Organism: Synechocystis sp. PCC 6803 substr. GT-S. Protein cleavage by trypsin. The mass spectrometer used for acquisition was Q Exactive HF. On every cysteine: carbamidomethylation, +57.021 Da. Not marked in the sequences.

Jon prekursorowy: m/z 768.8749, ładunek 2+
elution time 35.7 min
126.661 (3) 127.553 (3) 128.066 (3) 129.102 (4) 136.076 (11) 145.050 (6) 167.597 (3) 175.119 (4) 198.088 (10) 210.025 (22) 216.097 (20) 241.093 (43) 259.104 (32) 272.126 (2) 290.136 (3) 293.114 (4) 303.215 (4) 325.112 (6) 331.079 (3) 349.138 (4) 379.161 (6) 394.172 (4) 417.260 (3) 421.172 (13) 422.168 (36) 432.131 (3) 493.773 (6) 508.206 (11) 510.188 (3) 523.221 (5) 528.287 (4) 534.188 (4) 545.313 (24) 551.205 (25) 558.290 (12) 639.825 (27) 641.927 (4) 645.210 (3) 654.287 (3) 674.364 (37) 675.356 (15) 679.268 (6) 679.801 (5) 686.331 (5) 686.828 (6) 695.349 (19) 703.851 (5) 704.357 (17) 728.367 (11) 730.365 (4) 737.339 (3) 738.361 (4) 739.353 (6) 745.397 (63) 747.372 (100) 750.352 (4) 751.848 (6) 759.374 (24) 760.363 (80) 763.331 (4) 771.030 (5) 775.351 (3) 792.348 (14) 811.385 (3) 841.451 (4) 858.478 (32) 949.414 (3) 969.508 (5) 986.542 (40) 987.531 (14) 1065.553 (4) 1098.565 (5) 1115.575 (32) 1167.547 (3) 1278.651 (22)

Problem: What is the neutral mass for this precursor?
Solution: 1535.735 Da; that is (m/z − 1.00728) times 2.

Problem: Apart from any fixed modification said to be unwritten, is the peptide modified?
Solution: Reportable modification: yes; carbamylation on the N-terminus.

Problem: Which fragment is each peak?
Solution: 303.215 is y2, 417.260 is y3, 545.313 is y4, 674.364 is y5, 745.397 is y6, 858.478 is y7, 986.542 is y8, 493.773 is y8 2+, 1115.575 is y9, 558.290 is y9 2+, 1278.651 is y10, 639.825 is y10 2+, 703.851 is y11 2+, 259.104 is b2, 422.168 is b3, 551.205 is b4, 679.268 is b5, 792.348 is b6, 129.102 is y1-H2O, 528.287 is y4-NH3, 728.367 is y6-NH3, 841.451 is y7-NH3, 969.508 is y8-NH3, 1098.565 is y9-NH3, 695.349 is y11-NH3 2+, 241.093 is b2-H2O, 534.188 is b4-NH3, 686.828 is b11-H2O 2+, 394.172 is a3, 760.363 is precursor-NH3 2+, 293.114 is int YE, 421.172 is int QYE, 136.076 is imm Y

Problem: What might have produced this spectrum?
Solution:
1. (+43.01)-SQYEQLAEQNRK (fairly confident)

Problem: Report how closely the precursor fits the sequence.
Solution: By calculation the m/z is 768.8737, which means an error of +1.6 ppm.

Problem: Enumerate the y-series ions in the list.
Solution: y2, y3, y4, y5, y6, y7, y8, y9, y10 and y11.

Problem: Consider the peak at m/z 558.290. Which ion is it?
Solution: The peak at m/z 558.290 is the ion y9 2+, which here means the last 9 residues (EQLAEQNRK), charge 2+.

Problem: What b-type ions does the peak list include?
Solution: b2, b3, b4, b5 and b6.